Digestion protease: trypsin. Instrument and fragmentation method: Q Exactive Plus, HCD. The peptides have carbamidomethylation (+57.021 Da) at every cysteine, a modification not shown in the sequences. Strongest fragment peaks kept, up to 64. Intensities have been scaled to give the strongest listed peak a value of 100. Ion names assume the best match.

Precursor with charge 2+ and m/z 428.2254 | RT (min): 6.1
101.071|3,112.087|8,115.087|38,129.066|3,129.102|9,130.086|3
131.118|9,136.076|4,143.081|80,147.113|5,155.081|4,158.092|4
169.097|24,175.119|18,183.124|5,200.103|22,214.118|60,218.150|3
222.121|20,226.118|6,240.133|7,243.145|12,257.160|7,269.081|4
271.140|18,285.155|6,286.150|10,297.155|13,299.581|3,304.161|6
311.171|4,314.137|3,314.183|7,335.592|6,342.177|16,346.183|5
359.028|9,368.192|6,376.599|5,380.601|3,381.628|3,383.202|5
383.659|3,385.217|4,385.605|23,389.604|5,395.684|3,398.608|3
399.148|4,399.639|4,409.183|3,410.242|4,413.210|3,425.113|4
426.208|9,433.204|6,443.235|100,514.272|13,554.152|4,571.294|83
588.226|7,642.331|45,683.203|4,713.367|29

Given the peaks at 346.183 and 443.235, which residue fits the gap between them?
The gap comes to 97.052. The residue that fits is proline (P), residue mass 97.053.

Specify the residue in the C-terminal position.
The residue is arginine (R).

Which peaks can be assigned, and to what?
175.119 y1 +R
346.183 y4 +GGG
443.235 y5 +P
222.121 y5++
514.272 y6 +A
571.294 y7 +G
286.150 y7++
642.331 y8 +A
713.367 y9 +A
143.081 b2 +AA
214.118 b3 +A
285.155 b4 +A
342.177 b5 +G
413.210 b6 +A
158.092 y1-NH3
426.208 y5-NH3
115.087 a2
257.160 a4
314.183 a5
385.217 a6
101.071 internal AG-CO
129.066 internal AG
155.081 internal PG
169.097 internal AP
200.103 internal AAG
226.118 internal GAP
271.140 internal AAAG
297.155 internal AGAP
112.087 immonium R-NH3

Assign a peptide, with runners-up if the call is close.
AAAAGAPGGGR
Confidence in the match: very high

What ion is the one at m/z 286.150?
The ion at m/z 286.150 is y7++, corresponding to the last 7 residues (GAPGGGR), charge 2+.